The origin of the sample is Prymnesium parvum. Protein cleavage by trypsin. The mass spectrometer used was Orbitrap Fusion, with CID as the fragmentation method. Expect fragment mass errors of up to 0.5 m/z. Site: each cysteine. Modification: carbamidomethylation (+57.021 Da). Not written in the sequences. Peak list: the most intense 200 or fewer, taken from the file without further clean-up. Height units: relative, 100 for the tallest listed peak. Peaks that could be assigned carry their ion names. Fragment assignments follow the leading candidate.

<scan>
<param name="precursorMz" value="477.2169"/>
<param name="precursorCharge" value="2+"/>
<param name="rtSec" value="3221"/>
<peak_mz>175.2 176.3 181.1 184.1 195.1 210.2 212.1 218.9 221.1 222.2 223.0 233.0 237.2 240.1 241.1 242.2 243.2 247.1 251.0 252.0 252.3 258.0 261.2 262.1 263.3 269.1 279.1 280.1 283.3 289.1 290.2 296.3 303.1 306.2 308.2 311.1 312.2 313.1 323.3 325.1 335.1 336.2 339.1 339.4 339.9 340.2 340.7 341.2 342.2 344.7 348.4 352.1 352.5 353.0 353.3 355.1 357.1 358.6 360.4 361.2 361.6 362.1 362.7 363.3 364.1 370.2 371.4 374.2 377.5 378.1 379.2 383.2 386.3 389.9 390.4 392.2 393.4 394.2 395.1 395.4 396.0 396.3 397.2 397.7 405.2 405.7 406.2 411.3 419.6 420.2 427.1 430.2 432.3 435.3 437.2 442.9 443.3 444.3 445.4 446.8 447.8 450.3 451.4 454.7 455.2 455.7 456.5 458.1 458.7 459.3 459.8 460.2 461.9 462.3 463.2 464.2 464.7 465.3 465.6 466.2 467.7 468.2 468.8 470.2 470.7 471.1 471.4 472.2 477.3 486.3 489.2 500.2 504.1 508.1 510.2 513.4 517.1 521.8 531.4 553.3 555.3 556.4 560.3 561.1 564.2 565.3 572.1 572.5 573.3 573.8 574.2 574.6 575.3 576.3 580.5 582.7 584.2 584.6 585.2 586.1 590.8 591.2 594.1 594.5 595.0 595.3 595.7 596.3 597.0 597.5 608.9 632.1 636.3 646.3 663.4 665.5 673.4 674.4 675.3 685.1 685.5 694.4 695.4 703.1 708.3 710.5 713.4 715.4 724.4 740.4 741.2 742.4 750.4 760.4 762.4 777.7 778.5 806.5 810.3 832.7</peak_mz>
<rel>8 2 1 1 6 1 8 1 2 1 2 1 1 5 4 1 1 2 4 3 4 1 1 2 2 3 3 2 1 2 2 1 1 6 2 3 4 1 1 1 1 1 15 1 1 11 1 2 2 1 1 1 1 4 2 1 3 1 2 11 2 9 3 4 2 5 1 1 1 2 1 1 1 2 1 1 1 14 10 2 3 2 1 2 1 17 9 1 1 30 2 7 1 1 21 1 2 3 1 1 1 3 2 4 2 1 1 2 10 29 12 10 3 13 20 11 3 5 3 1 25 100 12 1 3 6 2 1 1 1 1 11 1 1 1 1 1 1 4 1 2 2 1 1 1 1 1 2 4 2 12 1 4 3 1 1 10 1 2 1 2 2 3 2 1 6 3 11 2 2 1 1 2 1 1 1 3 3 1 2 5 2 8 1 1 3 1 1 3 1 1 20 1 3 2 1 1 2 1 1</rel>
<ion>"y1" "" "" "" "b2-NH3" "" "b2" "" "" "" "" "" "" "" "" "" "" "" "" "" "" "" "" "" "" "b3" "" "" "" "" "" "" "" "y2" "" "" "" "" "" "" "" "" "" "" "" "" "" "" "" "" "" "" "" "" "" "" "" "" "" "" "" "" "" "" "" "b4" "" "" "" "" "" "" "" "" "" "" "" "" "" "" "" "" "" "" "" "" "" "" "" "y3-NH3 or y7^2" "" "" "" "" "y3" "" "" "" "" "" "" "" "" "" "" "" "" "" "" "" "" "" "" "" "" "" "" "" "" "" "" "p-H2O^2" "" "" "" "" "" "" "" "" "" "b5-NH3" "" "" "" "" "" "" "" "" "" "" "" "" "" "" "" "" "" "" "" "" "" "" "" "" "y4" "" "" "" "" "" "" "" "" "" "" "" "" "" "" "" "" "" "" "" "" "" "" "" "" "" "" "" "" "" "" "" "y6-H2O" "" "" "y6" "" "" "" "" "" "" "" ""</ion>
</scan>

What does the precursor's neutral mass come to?
First m/z − 1.00728, then × 2: 952.419 Da.

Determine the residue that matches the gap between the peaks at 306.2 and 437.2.
The gap comes to 131.0. The residue that fits is methionine (M), residue mass 131.0.

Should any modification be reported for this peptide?
No, none to report.

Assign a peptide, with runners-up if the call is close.
NPGTFMMR (prob. 99%)

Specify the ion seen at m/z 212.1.
Ion: b2. m/z: 212.1. Corresponds to the first 2 residues (NP), charge 1+.

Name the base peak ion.
Ion: p-H2O^2. m/z: 468.2. Corresponds to the whole peptide after loss of water.

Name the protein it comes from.
Ferredoxin--nitrite reductase, chloroplastic (AB1Y20_004709, A0AB34IXA9), residues 136 to 143.